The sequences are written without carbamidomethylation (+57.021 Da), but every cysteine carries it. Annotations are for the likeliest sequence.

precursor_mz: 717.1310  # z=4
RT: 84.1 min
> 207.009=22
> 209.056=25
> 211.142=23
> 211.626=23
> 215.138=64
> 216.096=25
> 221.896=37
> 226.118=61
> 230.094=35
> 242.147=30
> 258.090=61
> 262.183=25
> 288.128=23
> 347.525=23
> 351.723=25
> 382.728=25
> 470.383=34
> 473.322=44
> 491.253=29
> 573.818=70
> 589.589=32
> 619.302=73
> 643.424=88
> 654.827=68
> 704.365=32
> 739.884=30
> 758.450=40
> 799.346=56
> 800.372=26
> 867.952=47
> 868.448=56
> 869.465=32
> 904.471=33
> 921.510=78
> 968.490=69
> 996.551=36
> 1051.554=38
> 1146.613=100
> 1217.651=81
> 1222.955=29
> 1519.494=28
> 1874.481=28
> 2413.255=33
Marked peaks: 473.322: y4 | 643.424: y6 | 758.450: y7 | 921.510: y8 | 1146.613: y10 | 573.818: y10^2+ | 1217.651: y11 | 242.147: b3 | 739.884: b14^2+ | 904.471: y8-NH3 | 1051.554: y20-NH3^2+
First choice: AGIPCTFVGHPLLDAVAPQYDGIGLRK, probability 0.90
Elemental formula: C130H205N35O36S; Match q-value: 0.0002; Protein's organism: Nitrospira moscoviensis; Observed mass: 2864.495 Da; Order not shown by the fragments: A1-I3, P4-D14, A15-V16, P18-Q19, G22-I23, G24-K27

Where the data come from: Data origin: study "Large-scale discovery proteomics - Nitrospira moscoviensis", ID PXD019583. Sample: Nitrospira moscoviensis. Sample conditions: run type: fraction series; strain: M-1; genome: NZ_CP011801.1; material: cells; medium: NOB mineral salts medium with nitrite; setting: membrane bioreactor, steady state; extract: soluble protein fraction, high pH reversed-phase fractionated; fraction: high pH fraction 7. For digestion, trypsin was used. Measurements were performed with Q Exactive as the instrument.